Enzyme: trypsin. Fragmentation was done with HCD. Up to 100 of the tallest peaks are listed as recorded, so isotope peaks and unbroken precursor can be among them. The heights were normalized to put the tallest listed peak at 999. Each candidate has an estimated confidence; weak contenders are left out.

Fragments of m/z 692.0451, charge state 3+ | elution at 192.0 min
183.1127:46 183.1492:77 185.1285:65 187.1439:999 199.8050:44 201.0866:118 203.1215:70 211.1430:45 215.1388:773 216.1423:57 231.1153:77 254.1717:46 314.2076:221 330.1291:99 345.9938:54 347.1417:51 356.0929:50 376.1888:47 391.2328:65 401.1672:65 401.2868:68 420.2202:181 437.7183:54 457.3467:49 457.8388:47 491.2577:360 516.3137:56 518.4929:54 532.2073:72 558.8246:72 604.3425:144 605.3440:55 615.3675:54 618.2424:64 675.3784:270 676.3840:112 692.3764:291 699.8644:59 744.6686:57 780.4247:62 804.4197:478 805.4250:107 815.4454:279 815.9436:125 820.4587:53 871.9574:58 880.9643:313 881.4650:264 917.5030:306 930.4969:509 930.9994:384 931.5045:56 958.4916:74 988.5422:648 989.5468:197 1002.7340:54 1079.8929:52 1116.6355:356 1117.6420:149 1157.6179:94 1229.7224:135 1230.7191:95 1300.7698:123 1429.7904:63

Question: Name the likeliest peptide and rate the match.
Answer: TLVMAEEALKAIEAIASTGR
Confidence: 0.99

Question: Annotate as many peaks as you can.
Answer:
| m/z | ion |
|---|---|
| 187.1439 | a2 |
| 215.1388 | b2 |
| 988.5422 | y10 |
| 930.4969 | y18++ |
| 804.4197 | y8 |
| 930.9994 | y18++ isotope |
| 491.2577 | y5 |
| 1116.6355 | y11 |
| 880.9643 | y17++ |
| 917.5030 | y9 |
| 815.4454 | y16++ |
| 675.3784 | y7 |
| 881.4650 | y17++ isotope |
| 314.2076 | b3 |
| 989.5468 | y10 isotope |
| 420.2202 | y4 |
| 1117.6420 | y11 isotope |
| 604.3425 | y6 |
| 1229.7224 | y12 |
| 815.9436 | y16++ isotope |
| 1300.7698 | y13 |
| 201.0866 | internal AE |
| 676.3840 | y7 isotope |
| 805.4250 | y8 isotope |
| 330.1291 | internal AEE |
| 1230.7191 | y12 isotope |
| 1157.6179 | b11 |
| 231.1153 | internal VM |
| 958.4916 | b9 |
| 558.8246 | y11++ |
| 203.1215 | internal VM-CO |
| 185.1285 | internal AL |
| 401.1672 | internal AEEA |
| 1429.7904 | y14 |
| 871.9574 | y17-H2O++ |
| 216.1423 | b2 isotope |
| 931.5045 | y18++ 2nd isotope |
| 605.3440 | y6 isotope |
| 615.3675 | y12++ |

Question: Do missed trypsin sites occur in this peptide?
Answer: 1 skipped, after K10.